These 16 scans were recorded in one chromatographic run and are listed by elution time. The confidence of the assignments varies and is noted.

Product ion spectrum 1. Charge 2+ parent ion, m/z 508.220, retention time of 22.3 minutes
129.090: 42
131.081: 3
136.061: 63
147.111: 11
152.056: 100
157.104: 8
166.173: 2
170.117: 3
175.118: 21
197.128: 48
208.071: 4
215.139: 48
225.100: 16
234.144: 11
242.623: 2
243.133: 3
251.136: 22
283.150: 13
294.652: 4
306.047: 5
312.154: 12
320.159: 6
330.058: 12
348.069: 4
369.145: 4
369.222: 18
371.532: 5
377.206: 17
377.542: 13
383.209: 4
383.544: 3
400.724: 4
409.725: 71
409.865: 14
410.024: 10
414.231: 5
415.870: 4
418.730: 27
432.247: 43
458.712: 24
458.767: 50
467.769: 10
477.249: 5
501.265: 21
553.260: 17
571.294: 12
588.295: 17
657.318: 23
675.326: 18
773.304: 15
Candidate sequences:
1) EISSS[Phospho]PTSK (95%)
PTMs: phosphorylation on S5 | Calculated mass: 1014.4271 Da | Explained intensity: 25% | Order not fixed by the main ion series: E1-I2, S3-S5, P6-T7
Interpreted peaks: 147.11 y1, 234.14 y2, 432.25 y4, 773.30 y7, 243.13 b2, 414.23 y4-H2O, 501.27 y5-H3PO4, 251.14 y5-H3PO4++, 588.30 y6-H3PO4, 294.65 y6-H3PO4++, 675.33 y7-H3PO4, 312.15 b3-H2O, 215.14 a2

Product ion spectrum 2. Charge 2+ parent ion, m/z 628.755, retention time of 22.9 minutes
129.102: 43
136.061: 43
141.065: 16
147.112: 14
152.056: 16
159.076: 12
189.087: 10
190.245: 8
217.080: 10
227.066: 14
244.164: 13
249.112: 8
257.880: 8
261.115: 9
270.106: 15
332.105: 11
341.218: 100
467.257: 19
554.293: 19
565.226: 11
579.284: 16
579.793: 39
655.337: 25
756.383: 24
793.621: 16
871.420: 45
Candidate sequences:
1) ASEDTTSGS[Phospho]PPK (90%)
2) ASEDTTS[Phospho]GSPPK (5%)
PTMs: phosphorylation on S9 | Calculated mass: 1255.4969 Da | Explained intensity: 65% | Order not fixed by the main ion series: A1-S2, E3-S9
Interpreted peaks (top candidate): 147.11 y1, 244.16 y2, 341.22 y3, 159.08 b2, 129.10 y1-H2O, 467.26 y5-H3PO4, 554.29 y6-H3PO4, 655.34 y7-H3PO4, 756.38 y8-H3PO4, 871.42 y9-H3PO4, 141.07 b2-H2O, 270.11 b3-H2O, 189.09 int TS, 217.08 int SE

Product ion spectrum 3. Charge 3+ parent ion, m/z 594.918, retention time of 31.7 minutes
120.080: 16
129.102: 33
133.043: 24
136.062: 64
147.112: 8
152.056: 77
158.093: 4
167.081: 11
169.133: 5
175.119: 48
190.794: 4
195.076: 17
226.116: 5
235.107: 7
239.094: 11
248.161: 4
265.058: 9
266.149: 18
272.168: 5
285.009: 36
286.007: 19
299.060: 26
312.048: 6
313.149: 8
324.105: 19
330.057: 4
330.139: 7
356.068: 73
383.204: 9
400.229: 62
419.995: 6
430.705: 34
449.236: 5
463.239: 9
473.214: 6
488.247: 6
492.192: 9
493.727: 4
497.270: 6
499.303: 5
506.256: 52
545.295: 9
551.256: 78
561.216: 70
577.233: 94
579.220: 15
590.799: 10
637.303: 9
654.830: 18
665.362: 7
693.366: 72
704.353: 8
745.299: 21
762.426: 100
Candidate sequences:
1) RS[Phospho]PASPSC[Carbamidomethyl]PS[Phospho]PVPQR (95%)
PTMs: phosphorylation on S2, carbamidomethylation on C8 and phosphorylation on S10 | Calculated mass: 1781.7321 Da | Explained intensity: 33% | Order not fixed by the main ion series: R1-S2, P3-A4, P6-C8, P9-P11, P13-Q14
Interpreted peaks: 175.12 y1, 400.23 y3, 499.30 y4, 430.71 y7++, 324.11 b2, 492.19 b4, 579.22 b5, 158.09 y1-NH3, 383.20 y3-NH3, 665.36 y6-H3PO4, 762.43 y7-H3PO4, 561.22 b5-H2O, 745.30 b7-H2O, 133.04 imm C(cam)

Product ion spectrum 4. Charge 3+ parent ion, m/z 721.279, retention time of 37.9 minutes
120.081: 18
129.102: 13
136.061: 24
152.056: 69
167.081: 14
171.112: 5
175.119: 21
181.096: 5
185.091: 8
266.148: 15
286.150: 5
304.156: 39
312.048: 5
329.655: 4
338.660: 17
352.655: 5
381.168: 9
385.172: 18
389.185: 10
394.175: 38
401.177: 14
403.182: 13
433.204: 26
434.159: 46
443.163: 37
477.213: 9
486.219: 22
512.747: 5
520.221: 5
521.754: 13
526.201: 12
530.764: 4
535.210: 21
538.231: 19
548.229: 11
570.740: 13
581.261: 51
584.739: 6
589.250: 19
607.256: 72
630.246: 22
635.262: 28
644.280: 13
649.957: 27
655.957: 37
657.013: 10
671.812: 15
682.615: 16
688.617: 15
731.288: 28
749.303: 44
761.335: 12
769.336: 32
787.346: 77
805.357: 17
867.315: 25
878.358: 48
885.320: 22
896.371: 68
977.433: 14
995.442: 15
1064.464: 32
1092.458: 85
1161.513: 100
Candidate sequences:
1) ERDHS[Phospho]PTPS[Phospho]VFNSDEER (98%)
PTMs: phosphorylation on S5 and phosphorylation on S9 | Calculated mass: 2160.8151 Da | Explained intensity: 52% | Order not fixed by the main ion series: E1-R2, S5-T7, P8-S9
Interpreted peaks: 175.12 y1, 304.16 y2, 433.20 y3, 548.23 y4, 635.26 y5, 749.30 y6, 896.37 y7, 995.44 y8, 630.25 y10++, 286.15 b2, 401.18 b3, 538.23 b4, 731.29 y6-H2O, 878.36 y7-H2O, 977.43 y8-H2O, 1064.46 y9-H3PO4, 1161.51 y10-H3PO4, 581.26 y10-H3PO4++, 520.22 b4-H2O, 607.26 b5-H3PO4, 352.66 b6-H3PO4++, 805.36 b7-H3PO4, 885.32 b7-H2O, 403.18 b7-H3PO4++, 443.16 b7-H2O++, 535.21 b9-H3PO4++, 584.74 b10-H3PO4++, 688.62 prec-H3PO4+++, 120.08 imm F

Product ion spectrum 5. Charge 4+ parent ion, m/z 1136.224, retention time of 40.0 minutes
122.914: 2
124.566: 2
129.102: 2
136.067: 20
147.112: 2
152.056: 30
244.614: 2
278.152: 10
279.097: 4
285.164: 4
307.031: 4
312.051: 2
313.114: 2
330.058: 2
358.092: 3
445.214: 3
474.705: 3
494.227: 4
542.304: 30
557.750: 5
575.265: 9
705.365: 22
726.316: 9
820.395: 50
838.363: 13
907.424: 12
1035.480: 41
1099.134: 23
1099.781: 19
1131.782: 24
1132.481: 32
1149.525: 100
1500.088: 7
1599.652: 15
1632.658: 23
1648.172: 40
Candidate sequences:
1) RQSGLYDSQNPPTVNNC[Carbamidomethyl]AQDRES[Phospho]PDGSYTEEQSQESEMK (65%)
2) RQSGLYDSQNPPT[Phospho]VNNC[Carbamidomethyl]AQDRESPDGSYTEEQSQESEMK (5%)
3) RQSGLYDSQNPPTVNNC[Carbamidomethyl]AQDRESPDGS[Phospho]YTEEQSQESEMK (5%)
Interpreted peaks (top candidate): 147.11 y1, 278.15 y2, 494.23 y4, 838.36 y7, 1632.66 y14, 1131.78 y29+++, 285.16 b2, 542.30 b5, 705.37 b6, 820.40 b7, 907.42 b8, 1035.48 b9, 1149.53 b10, 575.27 b10++, 129.10 y1-H2O, 474.71 y8-H2O++, 1599.65 y28-H3PO4++, 1648.17 y29-H3PO4++, 445.21 b8-H2O++, 279.10 int YD

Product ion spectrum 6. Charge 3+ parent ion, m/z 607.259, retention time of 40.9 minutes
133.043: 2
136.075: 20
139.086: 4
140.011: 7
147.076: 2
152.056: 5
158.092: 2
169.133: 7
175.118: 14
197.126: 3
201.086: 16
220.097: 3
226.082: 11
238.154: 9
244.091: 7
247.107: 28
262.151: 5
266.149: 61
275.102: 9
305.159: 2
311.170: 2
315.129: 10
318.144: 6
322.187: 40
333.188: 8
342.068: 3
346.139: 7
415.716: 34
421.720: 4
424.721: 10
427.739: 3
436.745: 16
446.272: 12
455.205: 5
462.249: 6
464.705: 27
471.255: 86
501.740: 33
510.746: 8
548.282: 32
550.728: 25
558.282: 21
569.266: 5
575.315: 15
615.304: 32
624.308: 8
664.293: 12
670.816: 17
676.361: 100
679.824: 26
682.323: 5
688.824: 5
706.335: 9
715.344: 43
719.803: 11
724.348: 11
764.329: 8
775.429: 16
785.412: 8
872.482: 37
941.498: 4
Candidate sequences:
1) EYAENIGDGRS[Phospho]PEFR (99%)
PTMs: phosphorylation on S11 | Calculated mass: 1818.7574 Da | Explained intensity: 45% | Order not fixed by the main ion series: E1-Y2, A3-E4, N5-I6, G7-D8, G9-S11, P12-E13
Interpreted peaks: 175.12 y1, 322.19 y2, 548.28 y4, 464.71 y7++, 550.73 y9++, 664.29 y11++, 764.33 y13++, 158.09 y1-NH3, 305.16 y2-NH3, 415.72 y7-H3PO4++, 501.74 y9-H3PO4++, 558.28 y10-H3PO4++, 615.30 y11-H3PO4++, 679.82 y12-H3PO4++, 719.80 y12-H2O++, 715.34 y13-H3PO4++, 275.10 b2-H2O, 346.14 b3-H2O, 201.09 int AE, 226.08 int EN-H2O, 244.09 int EN, 315.13 int AEN, 136.08 imm Y

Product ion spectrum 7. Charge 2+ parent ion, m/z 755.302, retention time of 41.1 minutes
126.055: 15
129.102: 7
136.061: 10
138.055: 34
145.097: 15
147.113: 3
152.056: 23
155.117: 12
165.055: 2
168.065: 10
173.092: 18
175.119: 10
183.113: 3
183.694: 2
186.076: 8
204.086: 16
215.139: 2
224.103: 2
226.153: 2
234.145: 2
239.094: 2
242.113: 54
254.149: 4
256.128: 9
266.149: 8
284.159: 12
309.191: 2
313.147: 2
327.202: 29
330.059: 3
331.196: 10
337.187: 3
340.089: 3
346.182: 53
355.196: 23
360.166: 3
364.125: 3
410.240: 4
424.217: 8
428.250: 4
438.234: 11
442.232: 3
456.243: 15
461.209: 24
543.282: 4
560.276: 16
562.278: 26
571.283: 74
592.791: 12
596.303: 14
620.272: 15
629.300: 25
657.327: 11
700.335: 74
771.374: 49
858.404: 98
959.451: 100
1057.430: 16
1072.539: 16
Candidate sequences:
1) TAS[Phospho]LTSAAS[Phospho]VDGNR (98%)
PTMs: phosphorylation on S3 and phosphorylation on S9 | Calculated mass: 1508.5909 Da | Explained intensity: 60% | Order not fixed by the main ion series: T1-A2, T5-S9, G12-N13
Interpreted peaks: 175.12 y1, 346.18 y3, 461.21 y4, 560.28 y5, 1057.43 y10, 173.09 b2, 340.09 b3, 629.30 y6-H3PO4, 700.34 y7-H3PO4, 771.37 y8-H3PO4, 858.40 y9-H3PO4, 959.45 y10-H3PO4, 1072.54 y11-H3PO4, 620.27 y12-H3PO4++, 242.11 b3-H3PO4, 355.20 b4-H3PO4, 456.24 b5-H3PO4, 145.10 a2, 215.14 int LT

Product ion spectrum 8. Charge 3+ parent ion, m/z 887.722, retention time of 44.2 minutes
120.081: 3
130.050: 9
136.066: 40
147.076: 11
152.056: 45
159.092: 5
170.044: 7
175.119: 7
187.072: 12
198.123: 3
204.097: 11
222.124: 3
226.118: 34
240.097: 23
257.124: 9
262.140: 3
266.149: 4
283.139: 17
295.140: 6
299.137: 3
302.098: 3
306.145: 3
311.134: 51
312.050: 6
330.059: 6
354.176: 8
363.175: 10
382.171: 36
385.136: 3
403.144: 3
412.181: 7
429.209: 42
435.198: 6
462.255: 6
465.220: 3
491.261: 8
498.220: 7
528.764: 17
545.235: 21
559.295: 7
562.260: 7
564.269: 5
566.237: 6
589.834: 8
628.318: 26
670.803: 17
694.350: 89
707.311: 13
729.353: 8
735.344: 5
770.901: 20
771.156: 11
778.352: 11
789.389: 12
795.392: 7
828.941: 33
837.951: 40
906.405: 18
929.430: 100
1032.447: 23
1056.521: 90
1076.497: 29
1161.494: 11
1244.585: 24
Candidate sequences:
1) QQAAYYAQTS[Phospho]PQGMPQHPPAPQGQ (75%)
2) QQAAYYAQT[Phospho]SPQGMPQHPPAPQGQ (10%)
Interpreted peaks (top candidate): 147.08 y1, 204.10 y2, 429.21 y4, 694.35 y7, 1056.52 y10, 528.76 y10++, 1244.59 y12, 735.34 y14++, 257.12 b2, 562.26 b5, 130.05 y1-NH3, 187.07 y2-NH3, 412.18 y4-NH3, 240.10 b2-NH3, 311.13 b3-NH3, 382.17 b4-NH3, 545.24 b5-NH3, 707.31 b6-H2O, 778.35 b7-H2O, 906.41 b8-H2O, 198.12 int PQ-CO, 226.12 int PQ, 266.15 int PPA, 283.14 int PQG, 306.15 int AAY, 354.18 int APQG, 363.18 int PQH, 491.26 int PPAPQ, 628.32 int PQHPPA

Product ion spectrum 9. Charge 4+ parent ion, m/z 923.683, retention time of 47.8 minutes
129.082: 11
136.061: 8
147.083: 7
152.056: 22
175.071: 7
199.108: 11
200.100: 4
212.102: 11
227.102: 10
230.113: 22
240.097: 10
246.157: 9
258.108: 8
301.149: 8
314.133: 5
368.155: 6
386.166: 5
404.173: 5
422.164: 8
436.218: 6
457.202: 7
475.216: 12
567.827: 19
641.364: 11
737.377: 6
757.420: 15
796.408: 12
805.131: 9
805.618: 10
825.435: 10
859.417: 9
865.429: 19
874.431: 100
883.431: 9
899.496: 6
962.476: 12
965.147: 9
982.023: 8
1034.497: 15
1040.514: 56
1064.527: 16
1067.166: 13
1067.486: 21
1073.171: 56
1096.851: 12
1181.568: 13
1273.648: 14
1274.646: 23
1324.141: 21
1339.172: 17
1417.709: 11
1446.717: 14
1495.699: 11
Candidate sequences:
1) SSTQAPESQESQEELHY[Phospho]ATLNFPGVRPRPEAR (45%)
2) SSTQAPESQESQEELHYAT[Phospho]LNFPGVRPRPEAR (40%)
Interpreted peaks (top candidate): 246.16 y2, 567.83 y10++, 641.36 y11++, 962.48 y16++, 1324.14 y22++, 1073.17 y27+++, 1096.85 y28+++, 175.07 b2, 404.17 b4, 475.22 b5, 258.11 b3-H2O, 386.17 b4-H2O, 457.20 b5-H2O, 301.15 int TQA, 314.13 int PES

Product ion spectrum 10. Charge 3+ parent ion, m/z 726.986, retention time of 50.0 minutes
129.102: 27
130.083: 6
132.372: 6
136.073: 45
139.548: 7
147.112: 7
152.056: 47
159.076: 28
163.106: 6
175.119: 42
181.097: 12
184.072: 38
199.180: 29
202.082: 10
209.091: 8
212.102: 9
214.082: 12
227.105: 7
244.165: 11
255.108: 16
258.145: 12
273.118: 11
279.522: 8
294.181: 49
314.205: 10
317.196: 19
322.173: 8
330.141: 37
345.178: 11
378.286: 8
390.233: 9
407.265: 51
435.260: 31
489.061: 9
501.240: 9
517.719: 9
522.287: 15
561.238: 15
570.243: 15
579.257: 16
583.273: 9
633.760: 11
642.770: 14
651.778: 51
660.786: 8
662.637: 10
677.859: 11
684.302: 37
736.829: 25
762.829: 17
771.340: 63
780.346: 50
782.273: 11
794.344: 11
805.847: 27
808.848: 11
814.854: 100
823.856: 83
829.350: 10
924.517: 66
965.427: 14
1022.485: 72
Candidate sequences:
1) [Gln->pyro-Glu]-QPLLSSGLYSSGSHSS[Phospho]SHER (40%)
2) [Gln->pyro-Glu]-QPLLSSGLYSSGSHSSS[Phospho]HER (40%)
3) [Gln->pyro-Glu]-QPLLSSGLYSSGSHS[Phospho]SSHER (15%)
Interpreted peaks (top candidate): 175.12 y1, 782.27 y6, 829.35 y15++, 209.09 b2, 322.17 b3, 435.26 b4, 522.29 b5, 684.30 y6-H3PO4, 965.43 y9-H3PO4, 570.24 y11-H3PO4++, 651.78 y12-H3PO4++, 736.83 y14-H3PO4++, 780.35 y15-H3PO4++, 823.86 y16-H3PO4++, 181.10 a2, 294.18 a3, 407.27 a4, 258.15 int SGL, 314.21 int LLS, 345.18 int LSSG, 136.07 imm Y

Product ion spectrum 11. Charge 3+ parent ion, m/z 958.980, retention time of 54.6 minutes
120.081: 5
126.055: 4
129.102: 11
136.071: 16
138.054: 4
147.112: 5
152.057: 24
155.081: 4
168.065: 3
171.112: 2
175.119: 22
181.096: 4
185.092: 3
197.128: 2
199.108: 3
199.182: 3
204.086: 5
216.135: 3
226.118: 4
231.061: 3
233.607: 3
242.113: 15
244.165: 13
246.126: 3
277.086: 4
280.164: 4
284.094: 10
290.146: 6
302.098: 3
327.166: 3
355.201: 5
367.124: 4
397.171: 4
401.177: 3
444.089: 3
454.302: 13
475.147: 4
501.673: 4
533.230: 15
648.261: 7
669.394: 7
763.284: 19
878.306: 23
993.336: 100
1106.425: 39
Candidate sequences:
1) M[Oxidation]ES[Phospho]EGGADDS[Phospho]AEEGDLLDDDDNEDR (90%)
PTMs: oxidation on M1, phosphorylation on S3 and phosphorylation on S10 | Calculated mass: 2873.9220 Da | Explained intensity: 57% | Order not fixed by the main ion series: M1-E2, E4-L16, N22-E23
Interpreted peaks: 175.12 y1, 290.15 y2, 533.23 y4, 648.26 y5, 763.28 y6, 878.31 y7, 993.34 y8, 1106.43 y9, 277.09 b2, 444.09 b3, 401.18 y3-H2O, 475.15 b4-H3PO4, 231.06 int DD, 302.10 int ADD

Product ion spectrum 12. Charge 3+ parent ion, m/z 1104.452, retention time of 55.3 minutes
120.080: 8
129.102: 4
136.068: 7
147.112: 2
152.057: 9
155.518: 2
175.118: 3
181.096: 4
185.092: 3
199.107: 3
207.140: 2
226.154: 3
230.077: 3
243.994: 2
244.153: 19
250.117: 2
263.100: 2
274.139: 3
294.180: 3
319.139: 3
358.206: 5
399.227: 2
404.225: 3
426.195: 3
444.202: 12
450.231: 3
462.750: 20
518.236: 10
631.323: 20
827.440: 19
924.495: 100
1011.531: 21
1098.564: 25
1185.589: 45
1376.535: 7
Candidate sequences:
1) RS[Phospho]SMSSC[Carbamidomethyl]GSSGYFSSS[Phospho]PTLSSSPPVLC[Carbamidomethyl]NPK (20%)
2) RSS[Phospho]MSSC[Carbamidomethyl]GSSGYFSSS[Phospho]PTLSSSPPVLC[Carbamidomethyl]NPK (20%)
Interpreted peaks (top candidate): 147.11 y1, 358.21 y3, 518.24 y4, 631.32 y5, 827.44 y7, 924.50 y8, 462.75 y8++, 1011.53 y9, 1098.56 y10, 1185.59 y11, 129.10 y1-H2O, 226.15 y2-H2O, 444.20 b4-H3PO4, 1376.54 b13-H3PO4, 181.10 int PT-H2O, 185.09 int SP, 199.11 int PT, 294.18 int PPV, 120.08 imm F

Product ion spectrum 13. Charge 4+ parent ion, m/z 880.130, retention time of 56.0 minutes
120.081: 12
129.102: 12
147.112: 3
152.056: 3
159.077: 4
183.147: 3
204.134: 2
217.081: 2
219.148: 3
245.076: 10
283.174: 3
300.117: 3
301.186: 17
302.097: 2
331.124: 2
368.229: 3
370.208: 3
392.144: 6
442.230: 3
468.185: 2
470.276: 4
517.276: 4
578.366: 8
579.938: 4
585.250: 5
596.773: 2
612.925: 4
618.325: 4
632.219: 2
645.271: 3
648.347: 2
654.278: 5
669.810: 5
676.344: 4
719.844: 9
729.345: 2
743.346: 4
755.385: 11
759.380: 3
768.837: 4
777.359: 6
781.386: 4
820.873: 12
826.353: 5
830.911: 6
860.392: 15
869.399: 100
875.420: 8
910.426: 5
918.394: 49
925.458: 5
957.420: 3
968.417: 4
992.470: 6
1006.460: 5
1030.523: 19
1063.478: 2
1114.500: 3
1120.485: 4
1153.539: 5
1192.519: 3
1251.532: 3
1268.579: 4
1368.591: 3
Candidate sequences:
1) VKAS[Phospho]PITNDGEDEFVPSDGLDKDEYTFS[Phospho]PGK (98%)
PTMs: phosphorylation on S4 and phosphorylation on S28 | Calculated mass: 3516.4899 Da | Explained intensity: 77% | Order not fixed by the main ion series: V1-I6, T7-D9, E13-V15, P16-S17, G19-D21, K22-T26
Interpreted peaks: 147.11 y1, 204.13 y2, 301.19 y3, 468.19 y4, 1251.53 y10, 768.84 y13++, 826.35 y14++, 918.39 y16++, 676.34 b6, 1006.46 b9, 1063.48 b10, 1192.52 b11, 596.77 b11++, 654.28 b12++, 968.42 b26+++, 129.10 y1-H2O, 283.17 y3-H2O, 370.21 y4-H3PO4, 517.28 y5-H3PO4, 618.33 y6-H3PO4, 781.39 y7-H3PO4, 910.43 y8-H3PO4, 1153.54 y10-H3PO4, 1268.58 y11-H3PO4, 719.84 y13-H3PO4++, 777.36 y14-H3PO4++, 820.87 y15-H3PO4++, 869.40 y16-H3PO4++, 992.47 y18-H3PO4++, 1114.50 y20-H3PO4++, 368.23 b4-H3PO4, 578.37 b6-H3PO4, 759.38 b7-H2O, 645.27 b12-H2O++, 669.81 b13-H3PO4++, 743.35 b14-H3PO4++, 648.35 a6, 217.08 int ED-CO, 245.08 int ED, 300.12 int PSD, 302.10 int DGE, 331.12 int TND, 392.14 int DEF, 585.25 int PSDGLD, 120.08 imm F

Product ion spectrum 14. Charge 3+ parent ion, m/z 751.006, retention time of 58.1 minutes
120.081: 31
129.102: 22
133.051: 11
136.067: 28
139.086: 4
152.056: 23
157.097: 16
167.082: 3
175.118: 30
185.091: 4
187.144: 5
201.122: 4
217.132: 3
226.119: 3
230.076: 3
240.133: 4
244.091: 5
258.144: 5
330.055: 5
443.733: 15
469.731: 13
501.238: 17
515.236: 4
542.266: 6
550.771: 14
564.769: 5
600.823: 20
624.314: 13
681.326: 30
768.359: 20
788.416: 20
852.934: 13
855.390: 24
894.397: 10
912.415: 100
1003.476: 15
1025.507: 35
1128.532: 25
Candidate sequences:
1) KEDNLS[Phospho]LSC[Carbamidomethyl]VIGSSGSFSQR (45%)
2) KEDNLSLS[Phospho]C[Carbamidomethyl]VIGSSGSFSQR (45%)
Interpreted peaks (top candidate): 175.12 y1, 624.31 y5, 681.33 y6, 768.36 y7, 855.39 y8, 912.42 y9, 1025.51 y10, 258.14 b2, 894.40 y9-H2O, 240.13 b2-H2O, 515.24 b9-H3PO4++, 1128.53 b10-H3PO4, 564.77 b10-H3PO4++, 201.12 int LS, 230.08 int DN, 120.08 imm F

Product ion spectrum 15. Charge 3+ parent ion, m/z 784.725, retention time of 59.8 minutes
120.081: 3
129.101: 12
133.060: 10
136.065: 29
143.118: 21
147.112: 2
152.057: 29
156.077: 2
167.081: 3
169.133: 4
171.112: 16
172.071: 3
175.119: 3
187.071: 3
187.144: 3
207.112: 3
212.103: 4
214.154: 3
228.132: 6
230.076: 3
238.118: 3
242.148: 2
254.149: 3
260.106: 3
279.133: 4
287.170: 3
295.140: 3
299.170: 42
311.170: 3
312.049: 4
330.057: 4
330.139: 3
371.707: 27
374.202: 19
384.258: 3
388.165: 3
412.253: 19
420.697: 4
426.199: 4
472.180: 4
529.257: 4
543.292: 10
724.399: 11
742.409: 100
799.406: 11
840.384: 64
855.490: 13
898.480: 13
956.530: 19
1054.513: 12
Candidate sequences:
1) AVQLMQQVASNGATLPSALSAS[Phospho]K (60%)
2) AVQLMQQVASNGATLPSALS[Phospho]ASK (35%)
Interpreted peaks (top candidate): 147.11 y1, 472.18 y4, 840.38 y8, 420.70 y8++, 1054.51 y10, 171.11 b2, 299.17 b3, 412.25 b4, 543.29 b5, 799.41 b7, 898.48 b8, 129.10 y1-H2O, 287.17 y3-H3PO4, 374.20 y4-H3PO4, 742.41 y8-H3PO4, 371.71 y8-H3PO4++, 855.49 y9-H3PO4, 956.53 y10-H3PO4, 143.12 a2, 384.26 a4, 172.07 int NG, 214.15 int QL-CO, 228.13 int VQ, 242.15 int QL, 260.11 int MQ, 330.14 int ASNG, 388.17 int MQQ

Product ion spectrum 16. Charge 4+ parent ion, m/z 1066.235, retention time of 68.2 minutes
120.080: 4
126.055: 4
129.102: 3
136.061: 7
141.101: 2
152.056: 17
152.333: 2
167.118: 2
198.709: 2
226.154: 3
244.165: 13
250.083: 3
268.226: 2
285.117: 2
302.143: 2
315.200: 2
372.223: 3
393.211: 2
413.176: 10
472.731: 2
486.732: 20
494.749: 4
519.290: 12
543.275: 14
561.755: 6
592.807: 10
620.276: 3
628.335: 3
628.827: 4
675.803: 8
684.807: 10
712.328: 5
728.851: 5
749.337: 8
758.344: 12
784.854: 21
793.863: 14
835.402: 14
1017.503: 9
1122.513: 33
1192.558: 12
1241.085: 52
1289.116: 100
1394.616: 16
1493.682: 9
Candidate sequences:
1) SNTQGPAYS[Phospho]HLTEFAPPPTPMVDHLVASNPFEDDFGAPK (30%)
2) SNT[Phospho]QGPAYSHLTEFAPPPTPMVDHLVASNPFEDDFGAPK (25%)
3) S[Phospho]NTQGPAYSHLTEFAPPPTPMVDHLVASNPFEDDFGAPK (25%)
4) SNTQGPAYSHLT[Phospho]EFAPPPTPMVDHLVASNPFEDDFGAPK (10%)
Interpreted peaks (top candidate): 244.17 y2, 315.20 y3, 372.22 y4, 519.29 y5, 749.34 y7, 1122.51 y10, 561.76 y10++, 1394.62 y13, 1493.68 y14, 1192.56 y22++, 1241.09 y23++, 129.10 y1-H2O, 226.15 y2-H2O, 285.12 b3-H2O, 413.18 b4-H2O, 684.81 b13-H3PO4++, 758.34 b14-H3PO4++, 793.86 b15-H3PO4++, 393.21 int PPPT, 120.08 imm F

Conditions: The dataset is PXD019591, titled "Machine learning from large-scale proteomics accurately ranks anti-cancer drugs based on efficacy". Taxonomy: Homo sapiens. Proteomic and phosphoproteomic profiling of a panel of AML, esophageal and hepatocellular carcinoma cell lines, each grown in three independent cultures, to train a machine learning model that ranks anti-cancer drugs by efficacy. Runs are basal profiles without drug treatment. Conditions of this sample: material: cancer cell line. Digestion enzyme: trypsin. Tandem mass spectra were obtained on Q Exactive Plus.